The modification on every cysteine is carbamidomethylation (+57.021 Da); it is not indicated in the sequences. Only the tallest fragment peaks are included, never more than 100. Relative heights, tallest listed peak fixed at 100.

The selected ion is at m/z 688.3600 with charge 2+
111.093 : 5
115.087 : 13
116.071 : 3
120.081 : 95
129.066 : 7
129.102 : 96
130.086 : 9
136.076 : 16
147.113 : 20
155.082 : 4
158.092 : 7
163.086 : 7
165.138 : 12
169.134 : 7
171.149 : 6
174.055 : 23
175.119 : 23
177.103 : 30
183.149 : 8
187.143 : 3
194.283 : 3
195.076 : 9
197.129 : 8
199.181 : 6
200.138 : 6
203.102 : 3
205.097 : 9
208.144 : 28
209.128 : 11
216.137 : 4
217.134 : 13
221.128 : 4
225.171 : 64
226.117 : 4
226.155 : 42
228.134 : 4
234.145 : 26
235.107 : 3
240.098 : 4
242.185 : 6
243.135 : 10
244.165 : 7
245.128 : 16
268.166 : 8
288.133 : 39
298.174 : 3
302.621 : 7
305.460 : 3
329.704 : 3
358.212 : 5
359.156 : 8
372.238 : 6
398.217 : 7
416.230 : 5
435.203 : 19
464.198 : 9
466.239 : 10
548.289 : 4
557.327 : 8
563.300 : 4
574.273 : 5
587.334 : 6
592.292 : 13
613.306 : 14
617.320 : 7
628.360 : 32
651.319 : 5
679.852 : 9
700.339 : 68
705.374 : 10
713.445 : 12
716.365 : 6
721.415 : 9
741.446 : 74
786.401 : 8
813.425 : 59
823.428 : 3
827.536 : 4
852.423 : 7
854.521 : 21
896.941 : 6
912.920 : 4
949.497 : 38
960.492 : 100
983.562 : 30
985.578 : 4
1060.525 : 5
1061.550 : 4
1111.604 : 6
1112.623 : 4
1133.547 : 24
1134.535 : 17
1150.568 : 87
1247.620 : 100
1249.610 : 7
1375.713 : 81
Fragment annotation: y1 +R 175.119; y4 +SFG 466.239; y5 +F 613.306; y6 +S 700.339; y7 +L 813.425; y8 +F 960.492; y9 +W[Trp->Kynurenin] 1150.568; y10 +P 1247.620; b2 +KP 226.155; b3 +W[Trp->Kynurenin] 416.230; b4 +F 563.300; y1-NH3 158.092; y9-NH3 1133.547; b2-H2O 208.144; b2-NH3 209.128; b3-H2O 398.217; prec-NH3++ 679.852; prec 1375.713; int. FG-CO 177.103; int. FG 205.097; int. SF 235.107; int. PW[Trp->Kynurenin] 288.133; int. PW[Trp->Kynurenin]F 435.203; int. PW[Trp->Kynurenin]FL 548.289; imm(F) 120.081
Possible sequences:
- KPW[Trp->Kynurenin]FLSFSFGR (confidence 90%)
Calculated monoisotopic mass: 1374.7085 Da; Mass error: -2.2 ppm; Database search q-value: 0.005; Protein match: Fructose-bisphosphate aldolase (LOC100825584, I1HUD0); Position in protein: 288-298

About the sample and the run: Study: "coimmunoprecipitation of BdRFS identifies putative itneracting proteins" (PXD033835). This one is from Brachypodium distachyon. The sample: material: leaf; health: healthy; extract: co-immunoprecipitation eluate, in-gel trypsin digest. Proteolytic enzyme: trypsin. Data were collected on Q Exactive HF. Fragment m/z values are singly charged equivalents where a charge could be assigned, and as recorded otherwise.